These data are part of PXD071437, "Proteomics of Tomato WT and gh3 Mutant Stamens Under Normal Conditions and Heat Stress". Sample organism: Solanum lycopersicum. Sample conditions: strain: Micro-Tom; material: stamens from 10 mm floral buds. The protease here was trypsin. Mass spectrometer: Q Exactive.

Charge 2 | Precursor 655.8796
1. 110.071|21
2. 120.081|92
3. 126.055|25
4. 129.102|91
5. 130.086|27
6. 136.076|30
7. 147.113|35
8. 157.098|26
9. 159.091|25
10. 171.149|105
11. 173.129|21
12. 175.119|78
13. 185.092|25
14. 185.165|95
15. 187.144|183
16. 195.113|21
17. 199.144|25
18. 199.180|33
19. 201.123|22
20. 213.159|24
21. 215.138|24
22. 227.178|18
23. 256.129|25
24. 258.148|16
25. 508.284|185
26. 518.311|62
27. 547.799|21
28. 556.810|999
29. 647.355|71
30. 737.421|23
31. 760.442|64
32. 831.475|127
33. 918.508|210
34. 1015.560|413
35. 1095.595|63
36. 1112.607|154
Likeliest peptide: VVPPSALEVLMR [near certain]
Formula: C59H103N15O16S
Theoretical neutral mass: 1309.7428 Da
Mass error: +1.4 ppm
Matched intensity: 80%
Backbone bonds with an ion: 8 of 11
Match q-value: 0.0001
Species: Solanum lycopersicum
Order taken from the database: V9-M11
Matched peaks: 157.098 internal-PS-CO; 171.149 a2; 175.119 y1; 185.092 internal-PS; 185.165 internal-VL-CO; 195.113 internal-PP; 199.144 b2; 213.159 internal-VL; 256.129 internal-PSA; 508.284 y9(2+); 518.311 y4; 547.799 y10-H2O(2+); 556.810 y10(2+); 647.355 y5; 760.442 y6; 831.475 y7; 918.508 y8; 1015.560 y9; 1095.595 y10-NH3; 1112.607 y10